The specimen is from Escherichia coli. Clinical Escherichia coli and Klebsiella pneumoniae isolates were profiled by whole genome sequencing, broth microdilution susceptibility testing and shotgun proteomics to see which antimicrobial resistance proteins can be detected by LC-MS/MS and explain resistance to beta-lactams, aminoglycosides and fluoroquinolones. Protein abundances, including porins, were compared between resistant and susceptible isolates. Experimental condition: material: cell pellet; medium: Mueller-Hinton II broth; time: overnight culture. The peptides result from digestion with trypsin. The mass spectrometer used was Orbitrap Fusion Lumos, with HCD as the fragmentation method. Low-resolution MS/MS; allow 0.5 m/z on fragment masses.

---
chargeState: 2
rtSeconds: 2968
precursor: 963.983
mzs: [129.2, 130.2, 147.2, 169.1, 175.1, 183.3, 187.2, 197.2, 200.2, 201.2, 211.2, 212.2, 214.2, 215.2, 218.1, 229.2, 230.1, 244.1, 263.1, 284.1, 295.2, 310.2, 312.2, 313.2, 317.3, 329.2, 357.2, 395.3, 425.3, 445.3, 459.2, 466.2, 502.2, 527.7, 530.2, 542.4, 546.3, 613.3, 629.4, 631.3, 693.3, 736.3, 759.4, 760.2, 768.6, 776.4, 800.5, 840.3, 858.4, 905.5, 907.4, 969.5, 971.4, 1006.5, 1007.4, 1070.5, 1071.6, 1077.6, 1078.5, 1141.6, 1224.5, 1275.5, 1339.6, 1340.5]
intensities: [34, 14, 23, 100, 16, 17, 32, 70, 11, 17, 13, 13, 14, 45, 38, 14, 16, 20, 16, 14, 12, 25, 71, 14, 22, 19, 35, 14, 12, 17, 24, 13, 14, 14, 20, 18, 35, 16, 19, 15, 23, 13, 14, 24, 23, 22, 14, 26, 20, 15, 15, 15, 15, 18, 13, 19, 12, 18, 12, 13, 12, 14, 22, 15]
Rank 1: LTIPVDM(+15.99)ATEFM(+15.99)TQVAK, probability 0.99
Elemental formula: C84H139N19O28S2; Intensity explained: 38%; Bond coverage: 14 of 16; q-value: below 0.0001; Source protein: Protein YdgA (ydgA, P77804); Species: Escherichia coli; Precursor neutral mass: 1925.951 Da; Residues the ladder does not order: V5-M7
Marked peaks: 129.2 y1-H2O | 147.2 y1 | 187.2 a2 | 197.2 b2-H2O | 200.2 y2-H2O | 201.2 y2-NH3 | 215.2 b2 | 218.1 y2 | 310.2 b3-H2O | 317.3 y3 | 425.3 b4 | 445.3 y4 | 546.3 y5 | 693.3 y6 | 800.5 y14++ | 840.3 y7 | 907.4 y16++ | 969.5 y8 | 1070.5 y9 | 1071.6 y9 13C | 1141.6 y10